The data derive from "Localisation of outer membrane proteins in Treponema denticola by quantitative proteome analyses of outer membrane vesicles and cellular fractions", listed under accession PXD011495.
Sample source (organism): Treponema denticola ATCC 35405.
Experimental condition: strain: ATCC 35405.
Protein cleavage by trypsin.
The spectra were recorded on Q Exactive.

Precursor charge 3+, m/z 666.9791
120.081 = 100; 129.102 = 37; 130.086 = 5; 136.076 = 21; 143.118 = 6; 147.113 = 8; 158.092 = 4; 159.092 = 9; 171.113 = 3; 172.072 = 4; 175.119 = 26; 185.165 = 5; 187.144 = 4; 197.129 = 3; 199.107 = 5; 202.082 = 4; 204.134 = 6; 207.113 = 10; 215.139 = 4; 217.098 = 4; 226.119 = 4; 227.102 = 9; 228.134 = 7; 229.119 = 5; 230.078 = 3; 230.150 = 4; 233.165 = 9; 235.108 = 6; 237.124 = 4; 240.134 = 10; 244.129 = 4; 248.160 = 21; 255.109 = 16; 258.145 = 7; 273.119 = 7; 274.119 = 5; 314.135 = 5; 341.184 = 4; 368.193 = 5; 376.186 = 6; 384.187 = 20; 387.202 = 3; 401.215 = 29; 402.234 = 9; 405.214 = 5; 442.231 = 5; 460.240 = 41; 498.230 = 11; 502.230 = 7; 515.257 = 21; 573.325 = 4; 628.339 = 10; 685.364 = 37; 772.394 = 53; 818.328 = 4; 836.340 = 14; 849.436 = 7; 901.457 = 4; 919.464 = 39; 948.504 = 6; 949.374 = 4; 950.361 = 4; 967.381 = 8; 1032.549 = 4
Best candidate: EKFDNSDMIFSGLNPER 0.99
Modifications: none
Elemental formula: C86H131N23O30S
Calculated mass: 1997.9153 Da
Error: +0.1 ppm
Intensity explained: 69%
Bond coverage: 11 of 16
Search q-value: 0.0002
Protein: CTP synthase (pyrG, Q73J84)
Taxon: Treponema denticola
Residues whose order the peaks leave open: E1-K2, D4-D7, P15-E16
Peak annotations: 120.08 -> immonium F | 143.12 -> int(GL-CO) | 158.09 -> y1-NH3 | 171.11 -> int(GL) | 175.12 -> y1 | 199.11 -> int(PE-CO) | 202.08 -> int(NS) | 207.11 -> int(FS-CO) | 217.10 -> int(FS-H2O) | 227.10 -> int(PE) | 228.13 -> int(LN) | 230.08 -> int(DN) | 230.15 -> a2 | 235.11 -> int(FS) | 240.13 -> b2-H2O | 258.15 -> b2 | 384.19 -> y3-NH3 | 387.20 -> b3-H2O | 401.22 -> y3 | 405.21 -> b3 | 460.24 -> y8^2 | 498.23 -> y4-NH3 | 502.23 -> b4-H2O | 515.26 -> y4 | 628.34 -> y5 | 685.36 -> y6 | 772.39 -> y7 | 818.33 -> b7-H2O | 836.34 -> b7 | 901.46 -> y8-H2O | 919.46 -> y8 | 949.37 -> b8-H2O | 950.36 -> b8-NH3 | 967.38 -> b8 | 1032.55 -> y9